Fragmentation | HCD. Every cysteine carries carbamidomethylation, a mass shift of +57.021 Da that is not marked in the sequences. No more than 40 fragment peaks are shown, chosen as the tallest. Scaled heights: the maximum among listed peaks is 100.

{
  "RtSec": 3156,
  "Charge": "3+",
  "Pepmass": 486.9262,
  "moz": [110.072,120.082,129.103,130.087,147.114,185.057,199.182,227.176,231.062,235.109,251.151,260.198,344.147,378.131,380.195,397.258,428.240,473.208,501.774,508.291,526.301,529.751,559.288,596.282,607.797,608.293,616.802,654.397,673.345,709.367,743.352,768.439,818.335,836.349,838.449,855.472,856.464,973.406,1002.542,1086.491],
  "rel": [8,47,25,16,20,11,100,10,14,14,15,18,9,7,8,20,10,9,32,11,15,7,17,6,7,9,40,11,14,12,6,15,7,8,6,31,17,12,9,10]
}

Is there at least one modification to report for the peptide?
Negative.

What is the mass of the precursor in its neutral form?
Multiplying (m/z − 1.00728) by 3 gives a neutral mass of 1457.757 Da.

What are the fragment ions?
* 110.072 = imm(H)
* 120.082 = imm(F)
* 129.103 = y1-H2O+
* 130.087 = y1-NH3+
* 147.114 = y1+
* 199.182 = a2+
* 227.176 = b2+
* 231.062 = int. DD
* 235.109 = int. FS
* 251.151 = int. HL
* 260.198 = y2+
* 344.147 = int. IDD
* 378.131 = int. DDF
* 380.195 = int. EHL
* 397.258 = y3+
* 428.240 = y7++
* 501.774 = y8++
* 508.291 = y4-H2O+
* 526.301 = y4+
* 559.288 = y9++
* 607.797 = y10-H2O++
* 608.293 = y10-NH3++
* 616.802 = y10++
* 654.397 = y5+
* 673.345 = y11++
* 768.439 = y6+
* 838.449 = y7-NH3+
* 855.472 = y7+
* 1002.542 = y8+

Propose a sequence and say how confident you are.
* LIDDFSNKEHLK - 0.99

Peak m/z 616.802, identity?
Identity of m/z 616.802: y10++ - the last 10 residues (DDFSNKEHLK), charge 2+.